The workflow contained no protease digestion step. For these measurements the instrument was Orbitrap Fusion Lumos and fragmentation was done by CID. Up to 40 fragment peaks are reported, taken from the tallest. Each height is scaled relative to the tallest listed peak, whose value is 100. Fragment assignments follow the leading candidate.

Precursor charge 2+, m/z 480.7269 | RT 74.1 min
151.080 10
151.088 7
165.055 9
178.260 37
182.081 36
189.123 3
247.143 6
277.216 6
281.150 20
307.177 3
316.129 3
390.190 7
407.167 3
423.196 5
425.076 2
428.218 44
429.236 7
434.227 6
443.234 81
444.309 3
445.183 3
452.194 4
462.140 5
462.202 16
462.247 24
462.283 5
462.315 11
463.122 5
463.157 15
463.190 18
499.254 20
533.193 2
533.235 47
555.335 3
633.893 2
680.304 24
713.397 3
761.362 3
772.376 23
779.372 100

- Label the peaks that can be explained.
    182.081 y1
  281.150 y2
  428.218 y3
  499.254 y4
  462.202 b5
  533.235 b6
  680.304 b7
  779.372 b8
  761.362 b8-H2O
  247.143 int FV

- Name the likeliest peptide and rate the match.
  AEGGFAFVY (confidence 0.99)